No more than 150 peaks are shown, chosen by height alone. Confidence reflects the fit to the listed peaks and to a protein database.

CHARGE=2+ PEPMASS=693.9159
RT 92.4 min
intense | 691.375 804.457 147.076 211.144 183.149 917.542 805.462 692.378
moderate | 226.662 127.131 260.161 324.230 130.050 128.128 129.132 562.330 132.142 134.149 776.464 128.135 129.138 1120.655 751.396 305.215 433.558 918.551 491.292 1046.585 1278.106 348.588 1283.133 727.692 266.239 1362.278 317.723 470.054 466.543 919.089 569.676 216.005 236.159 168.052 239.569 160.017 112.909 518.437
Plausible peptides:
  [+304.2071]-WAELLPLLQ 99%
Formula: C61[13C]7H108N12[15N]2O16
Calculated monoisotopic mass: 1385.8243 Da
Cleavages seen: 7 of 8
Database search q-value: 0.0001
Precursor neutral mass: 1385.817 Da
Stretches of unproven order: P6-L7
Interpreted peaks: 127.131 is reporter, 128.128 is reporter, 128.135 is reporter, 129.132 is reporter, 129.138 is reporter, 132.142 is reporter, 134.149 is reporter, 147.076 is y1, 183.149 is internal LP-28, 211.144 is internal LP, 260.161 is y2, 305.215 is tag ion, 324.230 is internal LLP, 491.292 is b1, 562.330 is b2, 691.375 is b3, 692.378 is b3 isotope, 776.464 is a4, 804.457 is b4, 805.462 is b4 isotope, 917.542 is b5, 918.551 is b5 isotope

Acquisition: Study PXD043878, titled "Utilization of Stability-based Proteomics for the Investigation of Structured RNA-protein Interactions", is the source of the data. The origin of the sample is Homo sapiens. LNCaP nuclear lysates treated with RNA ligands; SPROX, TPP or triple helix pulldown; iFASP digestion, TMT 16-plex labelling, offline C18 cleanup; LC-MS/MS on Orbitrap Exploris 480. Proteins were digested with trypsin. How were the spectra acquired? On Orbitrap Exploris 480, using HCD.